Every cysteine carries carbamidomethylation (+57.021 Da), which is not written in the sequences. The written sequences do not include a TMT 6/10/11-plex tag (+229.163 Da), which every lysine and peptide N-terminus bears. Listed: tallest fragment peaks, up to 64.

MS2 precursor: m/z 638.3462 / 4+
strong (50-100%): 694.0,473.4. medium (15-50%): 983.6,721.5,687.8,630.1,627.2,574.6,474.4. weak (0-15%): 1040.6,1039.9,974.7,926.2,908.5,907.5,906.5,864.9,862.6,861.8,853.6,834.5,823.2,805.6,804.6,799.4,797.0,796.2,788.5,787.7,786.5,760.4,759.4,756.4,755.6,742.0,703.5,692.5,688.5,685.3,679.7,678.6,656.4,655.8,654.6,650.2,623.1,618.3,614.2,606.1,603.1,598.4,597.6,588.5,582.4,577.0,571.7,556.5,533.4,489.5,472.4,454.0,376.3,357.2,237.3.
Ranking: {"ILDMGFADTMNAVIENLPK": "99%"}
Calculated monoisotopic mass: 2549.3639 Da | Precursor mass error: -3.2 ppm | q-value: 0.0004 | Protein: Probable ATP-dependent RNA helicase DDX10 (DDX10, Q13206) | Residues: 227-245 | Neutral mass: 2549.356 Da
Interpreted peaks:
y1: 376.3
y2: 473.4
y2^2: 237.3
y9^2: 614.2
y10^2: 679.7
y12^2: 787.7
y13^2: 823.2
b5: 759.4
b6: 906.5
b6^2: 454.0
b7^2: 489.5
b9^2: 597.6
b12^2: 755.6
b14^2: 861.8
b15^2: 926.2
b17^2: 1039.9
y2+i: 474.4
b5+i: 760.4

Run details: The biological material was derived from Homo sapiens. The protein sample was treated with trypsin for digestion. How were the spectra acquired? On Orbitrap Fusion Lumos, using CID. Fragment masses are of low resolution, good to about 0.5 m/z.